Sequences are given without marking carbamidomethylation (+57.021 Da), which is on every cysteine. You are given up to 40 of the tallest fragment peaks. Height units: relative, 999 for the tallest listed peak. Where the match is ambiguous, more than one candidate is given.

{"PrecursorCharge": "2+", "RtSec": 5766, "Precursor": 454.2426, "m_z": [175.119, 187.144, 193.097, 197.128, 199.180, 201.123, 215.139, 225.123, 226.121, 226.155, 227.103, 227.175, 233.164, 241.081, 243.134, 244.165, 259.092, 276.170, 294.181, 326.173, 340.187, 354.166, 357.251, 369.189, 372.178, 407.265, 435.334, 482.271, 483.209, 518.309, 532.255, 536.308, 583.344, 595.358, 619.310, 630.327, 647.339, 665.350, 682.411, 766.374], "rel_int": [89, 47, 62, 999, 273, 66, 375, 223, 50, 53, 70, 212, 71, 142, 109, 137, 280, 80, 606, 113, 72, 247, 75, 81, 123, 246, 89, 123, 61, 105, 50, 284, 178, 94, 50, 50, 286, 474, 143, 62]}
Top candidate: ELEELFK, very strong
Modified residues: none; Theoretical neutral mass: 906.4698 Da; Precursor error: +0.9 ppm; Bonds covered: 4 of 6; Neutral mass: 906.471 Da
Ions assigned:
  215.139 a2
  225.123 b2-H2O
  241.081 EE-H2O internal
  243.134 b2
  259.092 EE internal
  276.170 y2-H2O
  294.181 y2
  354.166 b3-H2O
  372.178 b3
  407.265 y3
  483.209 b4-H2O
  536.308 y4
  647.339 y5-H2O
  665.350 y5

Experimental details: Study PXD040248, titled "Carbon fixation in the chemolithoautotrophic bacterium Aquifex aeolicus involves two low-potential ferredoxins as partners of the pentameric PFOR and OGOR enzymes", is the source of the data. Sample from Aquifex aeolicus. Sample conditions: strain: VF5; material: cells; medium: SME mineral medium with thiosulfate under H2/CO2; time: late exponential phase; extract: total protein extract (5% SDS), S-Trap digestion. The protease used was trypsin. Spectra were recorded on Q Exactive using HCD fragmentation.